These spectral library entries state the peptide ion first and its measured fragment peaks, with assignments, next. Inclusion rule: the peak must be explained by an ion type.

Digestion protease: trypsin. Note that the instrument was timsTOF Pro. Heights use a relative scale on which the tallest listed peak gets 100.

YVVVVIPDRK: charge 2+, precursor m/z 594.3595
235.1418/11 [a2]
303.2108/7 [y2]
312.2250/3 [int. VVI]
362.2045/23 [b3]
400.2309/3 [y3-H2O]
433.2756/6 [a4]
461.2768/13 [b4]
498.2663/16 [y4-NH3]
515.2927/40 [y4]
560.3398/6 [b5]
585.3535/3 [prec-H2O^2]
611.3483/4 [y5-NH3]
628.3774/50 [y5]
727.4424/90 [y6]
808.4994/2 [y7-H2O]
826.5098/100 [y7]
908.5609/5 [y8-NH3]
925.5757/95 [y8]
1024.6633/3 [y9]
Match probability: 0.99